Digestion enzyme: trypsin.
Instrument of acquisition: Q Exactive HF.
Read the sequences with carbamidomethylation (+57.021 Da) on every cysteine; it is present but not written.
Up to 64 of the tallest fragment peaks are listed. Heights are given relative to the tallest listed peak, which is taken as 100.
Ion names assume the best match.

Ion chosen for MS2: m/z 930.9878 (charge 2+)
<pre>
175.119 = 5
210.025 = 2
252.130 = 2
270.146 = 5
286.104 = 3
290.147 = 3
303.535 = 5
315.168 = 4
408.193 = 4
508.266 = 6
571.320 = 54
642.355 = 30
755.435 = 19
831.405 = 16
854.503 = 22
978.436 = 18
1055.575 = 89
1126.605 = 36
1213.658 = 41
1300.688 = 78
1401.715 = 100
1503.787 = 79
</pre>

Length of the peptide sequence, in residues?
19 amino acid residues.

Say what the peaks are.
y14	1401.72
y10	1055.58
y13	1300.69
y5	571.32
y12	1213.66
y11	1126.61
y6	642.36
y8	854.50
y7	755.44
b3-H2O	270.15
y1	175.12
y2	290.15

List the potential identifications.
- VSTATTSSASNVLAPALDR (very strong, 99%)

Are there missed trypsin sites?
No, none.

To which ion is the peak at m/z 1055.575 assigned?
m/z 1055.575 is assigned as y10, that is, the last 10 residues (SNVLAPALDR), charge 1+.

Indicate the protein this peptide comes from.
methylcrotonoyl-CoA carboxylase (CHLRE_03g181200v5, A0A2K3DXT5), residues 65 to 83.

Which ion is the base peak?
Assignment for m/z 1401.715: y14, i.e. the last 14 residues (TSSASNVLAPALDR), charge 1+.